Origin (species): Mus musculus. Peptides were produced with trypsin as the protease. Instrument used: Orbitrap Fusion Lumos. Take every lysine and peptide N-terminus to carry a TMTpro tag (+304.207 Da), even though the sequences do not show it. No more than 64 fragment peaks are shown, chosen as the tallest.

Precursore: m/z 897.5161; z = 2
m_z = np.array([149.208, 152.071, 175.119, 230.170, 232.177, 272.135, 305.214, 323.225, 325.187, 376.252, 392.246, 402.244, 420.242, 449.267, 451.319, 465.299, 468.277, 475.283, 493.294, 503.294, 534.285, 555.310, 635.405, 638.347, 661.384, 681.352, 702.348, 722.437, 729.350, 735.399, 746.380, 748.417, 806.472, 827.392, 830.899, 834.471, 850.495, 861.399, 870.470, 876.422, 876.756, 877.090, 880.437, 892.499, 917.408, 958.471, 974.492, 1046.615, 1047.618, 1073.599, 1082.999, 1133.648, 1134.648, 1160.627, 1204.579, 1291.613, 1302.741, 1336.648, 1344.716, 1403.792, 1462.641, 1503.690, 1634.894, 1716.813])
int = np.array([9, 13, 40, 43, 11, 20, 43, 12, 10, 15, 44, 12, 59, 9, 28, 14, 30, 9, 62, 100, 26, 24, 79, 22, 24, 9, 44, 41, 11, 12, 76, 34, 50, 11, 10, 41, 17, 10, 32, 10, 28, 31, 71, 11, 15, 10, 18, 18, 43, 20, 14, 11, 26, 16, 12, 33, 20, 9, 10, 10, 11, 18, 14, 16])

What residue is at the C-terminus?
The residue is lysine (K).

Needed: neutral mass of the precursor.
1793.018 Da, the result of (m/z minus 1.00728) times 2.

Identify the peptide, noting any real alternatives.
{"STPASPVQSPSK": "99%"}

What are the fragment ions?
305.214 whole tag; 325.187 internal-PVQ; 392.246 b1; 451.319 y1; 465.299 a2; 475.283 y6²⁺; 493.294 b2; 635.405 y3; 661.384 b4; 722.437 y4; 748.417 b5; 850.495 y5; 1046.615 y7; 1133.648 y8

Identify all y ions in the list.
y1, y3, y4, y5, y6, y7 and y8.

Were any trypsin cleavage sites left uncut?
None.